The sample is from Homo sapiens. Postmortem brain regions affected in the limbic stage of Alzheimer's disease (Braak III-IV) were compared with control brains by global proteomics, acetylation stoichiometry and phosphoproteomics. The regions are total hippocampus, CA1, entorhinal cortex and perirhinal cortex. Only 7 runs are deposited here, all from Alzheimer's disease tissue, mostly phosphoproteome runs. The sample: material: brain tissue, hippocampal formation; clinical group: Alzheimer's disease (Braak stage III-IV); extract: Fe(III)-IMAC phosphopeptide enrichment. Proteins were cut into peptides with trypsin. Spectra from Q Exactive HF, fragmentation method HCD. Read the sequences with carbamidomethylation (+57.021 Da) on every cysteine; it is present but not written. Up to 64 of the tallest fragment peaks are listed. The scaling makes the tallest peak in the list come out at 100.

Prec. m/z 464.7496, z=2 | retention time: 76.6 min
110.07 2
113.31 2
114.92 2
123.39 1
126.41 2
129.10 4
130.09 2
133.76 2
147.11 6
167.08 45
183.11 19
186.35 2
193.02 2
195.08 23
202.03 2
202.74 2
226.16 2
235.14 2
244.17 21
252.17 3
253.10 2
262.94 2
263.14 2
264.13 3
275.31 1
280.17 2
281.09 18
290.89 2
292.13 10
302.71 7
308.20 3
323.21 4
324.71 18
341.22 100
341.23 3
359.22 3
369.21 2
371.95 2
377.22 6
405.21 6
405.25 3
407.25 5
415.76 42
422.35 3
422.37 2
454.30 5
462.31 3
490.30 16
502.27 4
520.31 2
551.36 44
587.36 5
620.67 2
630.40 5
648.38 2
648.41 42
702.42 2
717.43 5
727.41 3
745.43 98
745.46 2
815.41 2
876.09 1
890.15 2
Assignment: LS[Phospho]PPLPPK
ID confidence: very high, 99%
Modifications: phosphorylation on S2
Precursor mass error: +1.7 ppm
Protein match: Phosphatase and actin regulator 1 (PHACTR1, Q9C0D0)
Residues: 236-243
Stretches of unproven order: none
Labelled peaks: 147.11: y1, 244.17: y2, 341.22: y3, 454.30: y4, 551.36: y5, 648.41: y6, 324.71: y6^2+, 815.41: y7, 281.09: b2, 129.10: y1-H2O, 130.09: y1-NH3, 226.16: y2-H2O, 323.21: y3-H2O, 717.43: y7-H3PO4, 359.22: y7-H3PO4^2+, 183.11: b2-H3PO4, 280.17: b3-H3PO4, 377.22: b4-H3PO4, 490.30: b5-H3PO4, 587.36: b6-H3PO4, 253.10: a2, 415.76: p-H3PO4^2+, 308.20: internal PPL, 405.25: internal PPLP